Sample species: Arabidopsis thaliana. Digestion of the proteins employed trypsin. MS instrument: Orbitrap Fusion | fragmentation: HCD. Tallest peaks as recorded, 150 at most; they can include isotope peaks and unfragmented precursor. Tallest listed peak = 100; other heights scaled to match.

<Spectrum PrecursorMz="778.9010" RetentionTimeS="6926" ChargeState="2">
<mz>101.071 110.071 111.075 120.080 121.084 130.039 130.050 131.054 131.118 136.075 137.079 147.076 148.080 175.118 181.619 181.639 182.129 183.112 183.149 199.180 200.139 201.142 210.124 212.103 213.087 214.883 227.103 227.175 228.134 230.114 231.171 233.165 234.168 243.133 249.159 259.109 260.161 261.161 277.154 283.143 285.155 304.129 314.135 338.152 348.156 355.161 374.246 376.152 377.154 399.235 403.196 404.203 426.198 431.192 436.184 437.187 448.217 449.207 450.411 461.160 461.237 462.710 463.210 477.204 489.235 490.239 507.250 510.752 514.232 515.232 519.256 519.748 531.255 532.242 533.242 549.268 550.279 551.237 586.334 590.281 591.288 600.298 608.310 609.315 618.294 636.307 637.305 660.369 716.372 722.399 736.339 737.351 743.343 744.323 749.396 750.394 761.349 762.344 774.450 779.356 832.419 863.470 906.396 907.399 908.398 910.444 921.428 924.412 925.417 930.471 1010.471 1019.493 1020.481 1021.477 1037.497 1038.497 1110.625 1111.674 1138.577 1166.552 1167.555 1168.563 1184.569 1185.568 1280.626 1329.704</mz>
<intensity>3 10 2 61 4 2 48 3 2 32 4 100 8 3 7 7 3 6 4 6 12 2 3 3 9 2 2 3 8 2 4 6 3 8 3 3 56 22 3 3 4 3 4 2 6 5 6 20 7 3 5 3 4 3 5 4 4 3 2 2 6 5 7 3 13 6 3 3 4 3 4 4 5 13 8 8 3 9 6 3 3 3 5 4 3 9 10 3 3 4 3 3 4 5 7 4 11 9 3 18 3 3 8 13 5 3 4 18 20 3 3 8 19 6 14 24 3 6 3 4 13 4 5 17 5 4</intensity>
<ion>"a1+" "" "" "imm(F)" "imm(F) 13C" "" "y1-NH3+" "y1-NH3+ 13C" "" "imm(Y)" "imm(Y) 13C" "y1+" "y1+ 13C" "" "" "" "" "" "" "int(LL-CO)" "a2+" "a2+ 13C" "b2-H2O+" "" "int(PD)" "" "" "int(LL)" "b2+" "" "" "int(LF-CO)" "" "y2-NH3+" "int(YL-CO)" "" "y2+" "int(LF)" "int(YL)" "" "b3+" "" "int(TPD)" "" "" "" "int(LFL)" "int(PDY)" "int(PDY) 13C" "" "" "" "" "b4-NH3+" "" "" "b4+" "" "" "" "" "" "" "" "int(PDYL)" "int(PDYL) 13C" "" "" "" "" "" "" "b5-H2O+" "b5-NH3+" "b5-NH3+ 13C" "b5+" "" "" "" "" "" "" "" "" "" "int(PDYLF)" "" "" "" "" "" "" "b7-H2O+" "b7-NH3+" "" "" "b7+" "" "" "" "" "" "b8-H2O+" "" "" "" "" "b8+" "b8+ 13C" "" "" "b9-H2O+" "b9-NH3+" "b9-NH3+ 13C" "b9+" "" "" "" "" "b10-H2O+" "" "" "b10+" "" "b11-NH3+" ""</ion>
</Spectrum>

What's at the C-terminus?
Residue: glutamine (Q).

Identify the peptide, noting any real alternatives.
QVGYTPDYLFLLQ
Probability: 99%
Close rivals: n/a

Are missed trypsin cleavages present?
No missed cleavages.

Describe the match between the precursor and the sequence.
-3.1 ppm, based on a calculated m/z of 778.9034.

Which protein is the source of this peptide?
Clathrin heavy chain 2 (CHC2, Q0WLB5), residues 520 to 532.